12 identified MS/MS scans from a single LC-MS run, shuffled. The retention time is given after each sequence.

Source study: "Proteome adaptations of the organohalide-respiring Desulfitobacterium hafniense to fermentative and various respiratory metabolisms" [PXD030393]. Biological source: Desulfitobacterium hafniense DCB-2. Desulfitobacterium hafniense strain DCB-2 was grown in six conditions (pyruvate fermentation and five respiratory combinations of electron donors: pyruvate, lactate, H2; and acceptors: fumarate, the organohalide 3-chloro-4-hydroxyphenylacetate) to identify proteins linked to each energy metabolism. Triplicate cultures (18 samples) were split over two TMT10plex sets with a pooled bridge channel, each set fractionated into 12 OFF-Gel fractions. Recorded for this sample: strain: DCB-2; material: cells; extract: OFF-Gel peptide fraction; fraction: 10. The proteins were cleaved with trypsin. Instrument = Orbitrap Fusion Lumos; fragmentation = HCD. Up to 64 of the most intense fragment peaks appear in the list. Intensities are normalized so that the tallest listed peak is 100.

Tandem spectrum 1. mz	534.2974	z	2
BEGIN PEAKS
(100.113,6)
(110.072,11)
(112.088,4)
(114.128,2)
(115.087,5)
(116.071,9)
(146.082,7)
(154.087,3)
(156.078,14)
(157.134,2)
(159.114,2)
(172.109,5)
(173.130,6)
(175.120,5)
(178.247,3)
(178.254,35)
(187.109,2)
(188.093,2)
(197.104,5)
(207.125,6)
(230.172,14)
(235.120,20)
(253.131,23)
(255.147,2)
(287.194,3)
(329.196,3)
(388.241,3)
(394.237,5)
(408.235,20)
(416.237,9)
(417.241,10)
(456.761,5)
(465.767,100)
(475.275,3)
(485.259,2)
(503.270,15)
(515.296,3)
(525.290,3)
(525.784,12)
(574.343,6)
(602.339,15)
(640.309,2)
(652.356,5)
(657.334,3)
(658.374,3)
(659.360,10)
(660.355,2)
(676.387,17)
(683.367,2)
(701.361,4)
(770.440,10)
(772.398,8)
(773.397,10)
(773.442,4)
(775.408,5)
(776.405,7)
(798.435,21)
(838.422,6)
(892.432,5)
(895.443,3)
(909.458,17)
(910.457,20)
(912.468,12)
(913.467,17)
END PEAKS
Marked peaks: 156.078 [y1+], 253.131 [y2+], 652.356 [y6+], 287.194 [b1+], 416.237 [b2+], 503.270 [b3+], 602.339 [b4+], 659.360 [b5+], 408.235 [b6++], 456.761 [b7++], 235.120 [y2-H2O+], 485.259 [b3-H2O+], 798.435 [b6-NH3+], 388.241 [a2+], 475.275 [a3+], 574.343 [a4+], 525.290 [precursor-H2O++], 525.784 [precursor-NH3++], 110.072 [immonium H], 112.088 [immonium R-NH3], 230.172 [intact tag]
Candidate peptides:
1) [TMT6plex]-GESVGRPH (99%)
Eluted at 38.2 min

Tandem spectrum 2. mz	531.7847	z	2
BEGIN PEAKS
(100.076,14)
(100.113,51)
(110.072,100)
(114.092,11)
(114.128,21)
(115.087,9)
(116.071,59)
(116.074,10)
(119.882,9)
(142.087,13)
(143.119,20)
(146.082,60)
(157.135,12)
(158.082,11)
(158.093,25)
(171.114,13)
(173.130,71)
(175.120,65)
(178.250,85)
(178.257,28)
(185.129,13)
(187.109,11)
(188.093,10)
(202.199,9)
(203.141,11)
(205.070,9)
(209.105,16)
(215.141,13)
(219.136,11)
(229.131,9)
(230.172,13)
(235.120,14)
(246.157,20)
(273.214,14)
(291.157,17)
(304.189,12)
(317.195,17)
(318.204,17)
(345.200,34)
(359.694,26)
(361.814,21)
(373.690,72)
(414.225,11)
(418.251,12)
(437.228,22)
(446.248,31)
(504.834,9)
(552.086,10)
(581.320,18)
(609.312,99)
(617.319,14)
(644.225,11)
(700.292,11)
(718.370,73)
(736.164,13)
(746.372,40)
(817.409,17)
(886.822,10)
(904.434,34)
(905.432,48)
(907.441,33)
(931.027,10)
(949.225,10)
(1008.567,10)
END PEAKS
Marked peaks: 175.120 [y1+], 246.157 [y2+], 317.195 [y3+], 617.319 [y5+], 718.370 [y6+], 345.200 [b1+], 446.248 [b2+], 609.312 [b3+], 746.372 [b4+], 373.690 [b4++], 817.409 [b5+], 158.093 [y1-NH3+], 229.131 [y2-NH3+], 437.228 [y4-NH3+], 418.251 [a2+], 581.320 [a3+], 209.105 [int. HA], 110.072 [immonium H], 230.172 [intact tag]
Candidate peptides:
1) [TMT6plex]-DTYHAAR (99%)
Eluted at 36.8 min

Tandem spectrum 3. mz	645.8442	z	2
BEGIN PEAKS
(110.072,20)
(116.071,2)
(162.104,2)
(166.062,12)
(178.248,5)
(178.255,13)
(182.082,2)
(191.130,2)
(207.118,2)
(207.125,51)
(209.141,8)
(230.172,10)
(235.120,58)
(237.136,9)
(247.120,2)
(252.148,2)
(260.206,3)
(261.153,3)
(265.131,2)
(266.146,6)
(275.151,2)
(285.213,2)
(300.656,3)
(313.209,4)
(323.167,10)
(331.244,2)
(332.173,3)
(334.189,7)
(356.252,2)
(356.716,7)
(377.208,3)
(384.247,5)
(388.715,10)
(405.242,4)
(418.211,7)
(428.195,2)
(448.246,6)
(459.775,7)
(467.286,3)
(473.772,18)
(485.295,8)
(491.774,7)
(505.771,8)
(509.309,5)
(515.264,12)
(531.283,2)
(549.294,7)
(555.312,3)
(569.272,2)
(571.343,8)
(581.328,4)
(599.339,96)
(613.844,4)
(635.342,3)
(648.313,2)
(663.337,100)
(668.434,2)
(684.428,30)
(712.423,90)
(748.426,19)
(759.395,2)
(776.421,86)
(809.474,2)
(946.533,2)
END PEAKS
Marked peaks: 182.082 [y1+], 418.211 [y3+], 515.264 [y4+], 377.208 [b1+], 448.246 [b2+], 549.294 [b3+], 663.337 [b4+], 776.421 [b5+], 505.771 [b7++], 384.247 [b2-CH4SO+], 485.295 [b3-CH4SO+], 531.283 [b3-H2O+], 599.339 [b4-CH4SO+], 712.423 [b5-CH4SO+], 759.395 [b5-NH3+], 809.474 [b6-CH4SO+], 946.533 [b7-CH4SO+], 635.342 [a4+], 748.426 [a5+], 613.844 [precursor-CH4SO++], 334.189 [int. PHV], 110.072 [immonium H], 230.172 [intact tag]
Candidate peptides:
1) [TMT6plex]-M[Oxidation]ATNLPHVY (99%)
Eluted at 74.3 min

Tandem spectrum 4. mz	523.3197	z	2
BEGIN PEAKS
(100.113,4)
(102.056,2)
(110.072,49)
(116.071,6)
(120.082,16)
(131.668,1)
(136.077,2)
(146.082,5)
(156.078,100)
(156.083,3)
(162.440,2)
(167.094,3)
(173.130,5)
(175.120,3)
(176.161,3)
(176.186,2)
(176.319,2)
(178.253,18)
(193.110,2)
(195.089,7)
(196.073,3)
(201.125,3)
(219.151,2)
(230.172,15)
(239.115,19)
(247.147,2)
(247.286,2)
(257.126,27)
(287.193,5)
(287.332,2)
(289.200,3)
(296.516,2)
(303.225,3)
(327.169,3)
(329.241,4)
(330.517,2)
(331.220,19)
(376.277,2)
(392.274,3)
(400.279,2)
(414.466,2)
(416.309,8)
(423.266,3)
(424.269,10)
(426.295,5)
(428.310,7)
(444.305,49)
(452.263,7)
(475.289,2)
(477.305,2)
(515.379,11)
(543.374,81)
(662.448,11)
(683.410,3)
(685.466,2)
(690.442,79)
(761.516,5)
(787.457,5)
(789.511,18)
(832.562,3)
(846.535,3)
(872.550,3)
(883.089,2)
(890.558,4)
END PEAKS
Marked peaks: 156.078 [y1+], 257.126 [y2+], 331.220 [b1+], 444.305 [b2+], 543.374 [b3+], 690.442 [b4+], 789.511 [b5+], 890.558 [b6+], 239.115 [y2-H2O+], 426.295 [b2-H2O+], 872.550 [b6-H2O+], 303.225 [a1+], 416.309 [a2+], 515.379 [a3+], 662.448 [a4+], 761.516 [a5+], 173.130 [int. VT-CO], 201.125 [int. VT], 219.151 [int. VF-CO], 247.147 [int. VF], 110.072 [immonium H], 120.082 [immonium F], 230.172 [intact tag]
Candidate peptides:
1) [TMT6plex]-TIVFVTH (98%)
Eluted at 85.0 min

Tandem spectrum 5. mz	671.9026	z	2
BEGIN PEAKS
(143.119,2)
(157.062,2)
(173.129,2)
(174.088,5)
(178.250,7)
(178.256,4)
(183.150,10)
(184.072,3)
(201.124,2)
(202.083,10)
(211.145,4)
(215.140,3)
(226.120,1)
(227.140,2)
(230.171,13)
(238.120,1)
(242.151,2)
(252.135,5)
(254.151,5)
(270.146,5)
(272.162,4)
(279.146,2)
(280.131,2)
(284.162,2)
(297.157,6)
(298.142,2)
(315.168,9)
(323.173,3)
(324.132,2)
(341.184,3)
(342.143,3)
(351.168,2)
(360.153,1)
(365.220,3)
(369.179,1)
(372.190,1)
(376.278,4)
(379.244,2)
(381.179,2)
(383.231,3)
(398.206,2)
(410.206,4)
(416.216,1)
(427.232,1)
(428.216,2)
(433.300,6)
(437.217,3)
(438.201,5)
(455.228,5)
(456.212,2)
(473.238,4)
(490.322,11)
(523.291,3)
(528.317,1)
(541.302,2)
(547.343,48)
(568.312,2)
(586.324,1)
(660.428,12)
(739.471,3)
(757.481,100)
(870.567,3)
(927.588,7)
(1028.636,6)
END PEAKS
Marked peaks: 376.278 [y1+], 433.300 [y2+], 490.322 [y3+], 547.343 [y4+], 660.428 [y5+], 757.481 [y6+], 379.244 [y6++], 870.567 [y7+], 927.588 [y8+], 1028.636 [y9+], 202.083 [b2+], 315.168 [b3+], 416.216 [b4+], 473.238 [b5+], 586.324 [b6+], 184.072 [b2-H2O+], 297.157 [b3-H2O+], 298.142 [b3-NH3+], 398.206 [b4-H2O+], 455.228 [b5-H2O+], 456.212 [b5-NH3+], 568.312 [b6-H2O+], 174.088 [a2+], 173.129 [int. SL-CO], 183.150 [int. LP-CO], 201.124 [int. SL], 211.145 [int. LP], 215.140 [int. LT], 254.151 [int. LTG-H2O], 272.162 [int. LTG], 230.171 [intact tag]
Candidate peptides:
1) NSLTGLPIGGGK[TMT6plex] (99%)
Eluted at 82.2 min

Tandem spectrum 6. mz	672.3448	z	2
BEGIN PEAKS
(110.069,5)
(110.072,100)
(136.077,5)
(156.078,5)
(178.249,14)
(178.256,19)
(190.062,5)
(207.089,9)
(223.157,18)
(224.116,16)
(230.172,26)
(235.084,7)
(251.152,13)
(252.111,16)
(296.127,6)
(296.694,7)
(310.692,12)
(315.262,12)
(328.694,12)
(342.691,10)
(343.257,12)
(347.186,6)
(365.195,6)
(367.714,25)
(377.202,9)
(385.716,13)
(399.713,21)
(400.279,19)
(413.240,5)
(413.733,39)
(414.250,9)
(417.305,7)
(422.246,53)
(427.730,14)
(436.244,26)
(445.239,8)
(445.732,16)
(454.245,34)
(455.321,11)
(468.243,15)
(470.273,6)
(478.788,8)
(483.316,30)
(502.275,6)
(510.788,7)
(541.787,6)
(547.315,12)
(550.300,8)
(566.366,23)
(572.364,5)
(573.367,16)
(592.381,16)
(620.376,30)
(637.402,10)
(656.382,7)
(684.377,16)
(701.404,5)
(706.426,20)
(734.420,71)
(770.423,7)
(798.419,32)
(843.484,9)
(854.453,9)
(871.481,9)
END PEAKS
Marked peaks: 296.127 [y2+], 343.257 [b1+], 400.279 [b2+], 547.315 [b3+], 684.377 [b4+], 342.691 [b4++], 798.419 [b5+], 399.713 [b5++], 468.243 [b6++], 483.316 [b3-CH4SO+], 620.376 [b4-CH4SO+], 734.420 [b5-CH4SO+], 871.481 [b6-CH4SO+], 315.262 [a1+], 656.382 [a4+], 770.423 [a5+], 365.195 [int. NHI], 110.072 [immonium H], 136.077 [immonium Y], 230.172 [intact tag]
Candidate peptides:
1) [TMT6plex]-LGM[Oxidation]HNHINY (98%)
Eluted at 58.2 min

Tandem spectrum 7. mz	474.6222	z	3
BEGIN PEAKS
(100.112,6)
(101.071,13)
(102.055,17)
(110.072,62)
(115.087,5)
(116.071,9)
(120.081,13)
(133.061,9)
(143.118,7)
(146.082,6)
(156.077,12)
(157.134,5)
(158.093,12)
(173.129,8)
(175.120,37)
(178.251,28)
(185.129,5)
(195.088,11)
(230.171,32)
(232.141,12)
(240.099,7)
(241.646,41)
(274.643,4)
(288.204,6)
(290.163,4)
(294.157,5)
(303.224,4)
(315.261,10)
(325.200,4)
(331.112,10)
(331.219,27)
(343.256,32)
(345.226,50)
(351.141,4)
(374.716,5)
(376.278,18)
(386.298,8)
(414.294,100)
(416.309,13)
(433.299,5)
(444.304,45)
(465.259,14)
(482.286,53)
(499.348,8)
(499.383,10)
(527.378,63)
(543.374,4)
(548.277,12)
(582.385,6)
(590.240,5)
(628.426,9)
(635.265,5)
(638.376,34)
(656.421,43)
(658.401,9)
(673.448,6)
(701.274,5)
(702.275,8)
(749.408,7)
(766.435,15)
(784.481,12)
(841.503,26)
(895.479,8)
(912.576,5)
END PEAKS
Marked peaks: 175.120 [y1+], 288.204 [y2+], 345.226 [y3+], 482.286 [y4+], 241.646 [y4++], 638.376 [y6+], 766.435 [y7+], 895.479 [y8+], 343.256 [b1+], 414.294 [b2+], 527.378 [b3+], 656.421 [b4+], 784.481 [b5+], 841.503 [b6+], 158.093 [y1-NH3+], 465.259 [y4-NH3+], 749.408 [y7-NH3+], 315.261 [a1+], 386.298 [a2+], 499.383 [a3+], 628.426 [a4+], 157.134 [int. AI-CO], 185.129 [int. AI], 195.088 [int. HG], 294.157 [int. GVH], 101.071 [immonium Q], 102.055 [immonium E], 110.072 [immonium H], 230.171 [intact tag]
Candidate peptides:
1) [TMT6plex]-LAIEQGVHGLR (99%)
Eluted at 75.7 min

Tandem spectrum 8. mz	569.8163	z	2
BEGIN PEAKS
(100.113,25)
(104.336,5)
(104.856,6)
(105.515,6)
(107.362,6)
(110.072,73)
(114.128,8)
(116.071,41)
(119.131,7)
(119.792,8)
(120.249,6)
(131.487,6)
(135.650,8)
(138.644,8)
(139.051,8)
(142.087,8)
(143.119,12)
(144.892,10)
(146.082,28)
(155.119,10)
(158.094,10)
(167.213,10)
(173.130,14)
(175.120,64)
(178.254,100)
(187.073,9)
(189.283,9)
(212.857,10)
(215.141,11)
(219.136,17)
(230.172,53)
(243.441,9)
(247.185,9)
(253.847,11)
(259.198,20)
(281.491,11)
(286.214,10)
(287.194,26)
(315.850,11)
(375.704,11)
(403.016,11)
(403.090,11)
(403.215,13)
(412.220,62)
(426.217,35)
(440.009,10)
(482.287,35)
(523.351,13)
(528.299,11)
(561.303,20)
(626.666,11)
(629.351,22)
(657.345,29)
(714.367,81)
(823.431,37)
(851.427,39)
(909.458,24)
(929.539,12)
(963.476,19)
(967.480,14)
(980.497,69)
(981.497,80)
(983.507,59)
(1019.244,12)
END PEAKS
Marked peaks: 175.120 [y1+], 482.287 [y4+], 287.194 [b1+], 528.299 [b4+], 657.345 [b5+], 714.367 [b6+], 851.427 [b7+], 426.217 [b7++], 158.094 [y1-NH3+], 259.198 [a1+], 629.351 [a5+], 823.431 [a7+], 561.303 [precursor-NH3++], 110.072 [immonium H], 230.172 [intact tag]
Candidate peptides:
1) [TMT6plex]-GPSGEGHIR (98%)
Eluted at 39.9 min

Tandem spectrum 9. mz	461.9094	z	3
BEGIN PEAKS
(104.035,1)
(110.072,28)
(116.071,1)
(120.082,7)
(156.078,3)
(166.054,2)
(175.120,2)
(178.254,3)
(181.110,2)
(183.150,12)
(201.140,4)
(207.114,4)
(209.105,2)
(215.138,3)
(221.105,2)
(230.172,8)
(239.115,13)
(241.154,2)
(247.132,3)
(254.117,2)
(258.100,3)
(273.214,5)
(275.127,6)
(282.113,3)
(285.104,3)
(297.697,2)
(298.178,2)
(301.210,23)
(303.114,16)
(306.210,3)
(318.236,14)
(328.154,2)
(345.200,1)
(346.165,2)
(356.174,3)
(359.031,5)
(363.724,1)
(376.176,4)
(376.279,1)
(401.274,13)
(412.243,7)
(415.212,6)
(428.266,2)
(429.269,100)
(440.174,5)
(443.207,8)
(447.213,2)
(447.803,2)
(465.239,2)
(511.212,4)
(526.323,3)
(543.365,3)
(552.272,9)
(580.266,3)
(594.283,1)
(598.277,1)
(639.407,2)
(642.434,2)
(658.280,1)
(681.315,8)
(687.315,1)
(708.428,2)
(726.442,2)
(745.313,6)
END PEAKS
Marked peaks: 166.054 [y1+], 303.114 [y2+], 440.174 [y3+], 511.212 [y4+], 658.280 [y5+], 745.313 [y6+], 301.210 [b1+], 429.269 [b2+], 526.323 [b3+], 639.407 [b4+], 726.442 [b5+], 239.115 [y2-CH4SO+], 285.104 [y2-H2O+], 376.176 [y3-CH4SO+], 447.213 [y4-CH4SO+], 594.283 [y5-CH4SO+], 681.315 [y6-CH4SO+], 412.243 [b2-NH3+], 708.428 [b5-H2O+], 273.214 [a1+], 401.274 [a2+], 181.110 [int. AH-CO], 209.105 [int. AH], 247.132 [int. HH-CO], 275.127 [int. HH], 298.178 [int. PIS], 346.165 [int. AHH], 356.174 [int. FAH], 443.207 [int. SFAH], 110.072 [immonium H], 120.082 [immonium F], 230.172 [intact tag]
Candidate peptides:
1) [TMT6plex]-AQPISFAHHM[Oxidation] (95%)
Eluted at 62.7 min

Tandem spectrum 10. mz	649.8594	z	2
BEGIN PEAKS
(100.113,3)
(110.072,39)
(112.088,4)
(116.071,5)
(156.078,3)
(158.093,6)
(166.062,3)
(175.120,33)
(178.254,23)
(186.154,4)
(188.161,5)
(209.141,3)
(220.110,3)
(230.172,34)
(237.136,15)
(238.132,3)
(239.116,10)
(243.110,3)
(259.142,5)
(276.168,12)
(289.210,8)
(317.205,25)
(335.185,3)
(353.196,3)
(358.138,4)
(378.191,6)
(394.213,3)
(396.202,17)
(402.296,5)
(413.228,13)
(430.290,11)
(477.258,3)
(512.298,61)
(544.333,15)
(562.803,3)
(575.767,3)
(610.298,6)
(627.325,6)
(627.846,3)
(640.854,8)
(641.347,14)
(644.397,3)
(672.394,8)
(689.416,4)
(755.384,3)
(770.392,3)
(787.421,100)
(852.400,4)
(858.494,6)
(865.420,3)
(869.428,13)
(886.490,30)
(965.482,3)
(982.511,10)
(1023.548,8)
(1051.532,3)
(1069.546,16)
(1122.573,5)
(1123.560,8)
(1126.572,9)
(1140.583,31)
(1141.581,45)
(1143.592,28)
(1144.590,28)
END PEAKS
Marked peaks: 175.120 [y1+], 276.168 [y2+], 413.228 [y3+], 512.298 [y4+], 627.325 [y5+], 755.384 [y6+], 869.428 [y7+], 982.511 [y8+], 317.205 [b1+], 430.290 [b2+], 544.333 [b3+], 672.394 [b4+], 787.421 [b5+], 886.490 [b6+], 1023.548 [b7+], 562.803 [b8++], 158.093 [y1-NH3+], 259.142 [y2-NH3+], 396.202 [y3-NH3+], 610.298 [y5-NH3+], 852.400 [y7-NH3+], 965.482 [y8-NH3+], 770.392 [b5-NH3+], 289.210 [a1+], 402.296 [a2+], 644.397 [a4+], 858.494 [a6+], 640.854 [precursor-H2O++], 641.347 [precursor-NH3++], 209.141 [int. VH-CO], 237.136 [int. VH], 239.116 [int. HT], 243.110 [int. NQ], 358.138 [int. NQD], 110.072 [immonium H], 112.088 [immonium R-NH3], 230.172 [intact tag]
Candidate peptides:
1) [TMT6plex]-SLNQDVHTR (99%)
Eluted at 47.4 min

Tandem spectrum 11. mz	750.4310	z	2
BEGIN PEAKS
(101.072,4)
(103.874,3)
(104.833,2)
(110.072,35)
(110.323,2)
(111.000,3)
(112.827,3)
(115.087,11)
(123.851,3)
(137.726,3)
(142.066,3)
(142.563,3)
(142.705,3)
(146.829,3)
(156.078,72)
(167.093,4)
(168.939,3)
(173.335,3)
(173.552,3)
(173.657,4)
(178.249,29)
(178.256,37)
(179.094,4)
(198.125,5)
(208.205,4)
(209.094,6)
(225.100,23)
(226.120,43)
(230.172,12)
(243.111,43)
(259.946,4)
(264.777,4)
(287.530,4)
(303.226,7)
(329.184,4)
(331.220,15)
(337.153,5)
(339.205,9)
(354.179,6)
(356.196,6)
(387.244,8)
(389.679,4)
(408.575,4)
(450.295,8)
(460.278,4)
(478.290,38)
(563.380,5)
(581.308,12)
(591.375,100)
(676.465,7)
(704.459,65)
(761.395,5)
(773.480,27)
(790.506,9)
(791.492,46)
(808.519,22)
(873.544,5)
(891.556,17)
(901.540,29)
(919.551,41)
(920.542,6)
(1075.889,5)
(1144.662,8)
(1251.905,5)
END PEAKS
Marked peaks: 156.078 [y1+], 243.111 [y2+], 356.196 [y3+], 581.308 [y5+], 331.220 [b1+], 478.290 [b2+], 591.375 [b3+], 704.459 [b4+], 791.492 [b5+], 919.551 [b6+], 1144.662 [b8+], 225.100 [y2-H2O+], 460.278 [b2-H2O+], 773.480 [b5-H2O+], 901.540 [b6-H2O+], 303.226 [a1+], 450.295 [a2+], 563.380 [a3+], 676.465 [a4+], 891.556 [a6+], 198.125 [int. QP-CO], 226.120 [int. QP], 329.184 [int. ISQ], 339.205 [int. PQL], 354.179 [int. QPQ], 101.072 [immonium Q], 110.072 [immonium H], 230.172 [intact tag]
Candidate peptides:
1) [TMT6plex]-TFLISQPQLSH (99%)
Eluted at 92.9 min

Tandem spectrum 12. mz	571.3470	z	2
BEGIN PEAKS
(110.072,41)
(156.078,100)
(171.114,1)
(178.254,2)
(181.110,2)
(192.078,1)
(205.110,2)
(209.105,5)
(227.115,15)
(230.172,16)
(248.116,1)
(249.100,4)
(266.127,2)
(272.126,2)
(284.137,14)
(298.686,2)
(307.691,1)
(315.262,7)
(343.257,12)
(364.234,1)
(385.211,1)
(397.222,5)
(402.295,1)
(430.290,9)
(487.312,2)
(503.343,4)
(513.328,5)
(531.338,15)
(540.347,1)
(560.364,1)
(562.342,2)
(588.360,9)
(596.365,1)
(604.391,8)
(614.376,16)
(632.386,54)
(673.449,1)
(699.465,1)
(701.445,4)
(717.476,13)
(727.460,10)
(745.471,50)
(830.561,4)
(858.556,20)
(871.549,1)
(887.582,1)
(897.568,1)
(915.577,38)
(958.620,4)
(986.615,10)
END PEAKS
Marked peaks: 156.078 [y1+], 227.115 [y2+], 284.137 [y3+], 397.222 [y4+], 343.257 [b1+], 430.290 [b2+], 531.338 [b3+], 632.386 [b4+], 745.471 [b5+], 858.556 [b6+], 915.577 [b7+], 986.615 [b8+], 209.105 [y2-H2O+], 266.127 [y3-H2O+], 513.328 [b3-H2O+], 614.376 [b4-H2O+], 727.460 [b5-H2O+], 897.568 [b7-H2O+], 315.262 [a1+], 402.295 [a2+], 503.343 [a3+], 604.391 [a4+], 717.476 [a5+], 830.561 [a6+], 887.582 [a7+], 958.620 [a8+], 562.342 [precursor-H2O++], 171.114 [int. LG], 110.072 [immonium H], 230.172 [intact tag]
Candidate peptides:
1) [TMT6plex]-LSTTLLGAH (99%)
Eluted at 87.9 min